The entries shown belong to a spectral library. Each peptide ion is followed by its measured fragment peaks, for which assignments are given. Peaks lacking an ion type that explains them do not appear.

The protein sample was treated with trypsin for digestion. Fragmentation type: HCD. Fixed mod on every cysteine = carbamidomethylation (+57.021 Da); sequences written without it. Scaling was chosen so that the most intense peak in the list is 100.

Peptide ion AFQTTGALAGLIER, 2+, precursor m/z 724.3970
    157.13	7% internal AL-CO
    159.08	4% internal TG
    175.12	29% y1
    185.13	7% internal AL
    191.12	31% a2
    199.18	25% internal LI-CO
    212.10	9% internal QT-H2O
    215.14	4% internal IE-CO
    219.11	25% b2
    227.18	29% internal LI
    230.11	6% internal QT
    243.13	7% internal IE
    276.13	16% internal FQ
    304.16	6% y2
    347.17	15% b3
    417.25	5% y3
    430.21	4% b4-H2O
    587.35	50% y5
    606.34	15% y12-H2O++
    658.39	58% y6
    771.47	54% y7
    842.51	17% y8
    899.53	100% y9
    1000.58	68% y10
    1101.63	74% y11
    1211.67	6% y12-H2O
Est. probability: 99%

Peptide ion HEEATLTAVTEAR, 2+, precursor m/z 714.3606
    175.12	17% y1
    239.11	39% a2
    246.15	34% y2
    249.10	27% b2-H2O
    267.11	99% b2
    378.14	29% b3-H2O
    396.15	22% b3
    467.19	15% b4
    476.24	5% y4
    550.23	11% b5-H2O
    568.23	5% b5
    575.32	4% y5
    646.35	12% y6
    663.31	11% b6-H2O
    681.32	7% b6
    705.35	16% p-H2O++
    705.86	18% p-H2O++ 13C
    747.40	39% y7
    764.36	4% b7-H2O
    860.48	27% y8
    952.47	4% b9
    961.53	39% y9
    1032.56	45% y10
    1143.60	7% y11-H2O
    1161.61	100% y11
    1272.64	6% y12-H2O
    1273.62	5% y12-NH3
    1290.65	59% y12
Est. probability: 99%

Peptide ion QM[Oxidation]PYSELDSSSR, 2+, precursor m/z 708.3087
    175.12	4% y1
    258.09	7% b2-H2O
    276.10	9% b2
    436.22	20% y4
    477.20	6% internal PYSE
    551.25	6% y5
    570.76	7% y10++
    644.28	5% y11++
    664.33	7% y6
    699.30	25% p-H2O++
    793.37	8% y7
    880.39	35% y8
    1140.52	100% y10
Est. probability: 99%

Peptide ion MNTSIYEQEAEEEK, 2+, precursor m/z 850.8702
    216.10	9% internal NT
    229.06	5% b2-NH3
    246.09	63% b2
    258.11	7% internal EQ
    347.14	19% b3
    405.20	6% y3
    416.16	26% b4-H2O
    534.24	19% y4
    605.27	36% y5
    734.32	10% y6
    845.35	18% y7-NH3
    862.38	10% y7
    991.42	37% y8
    1154.48	100% y9
    1267.57	30% y10
    1354.60	22% y11
    1355.60	24% y11 13C
    1455.66	7% y12
Est. probability: 99%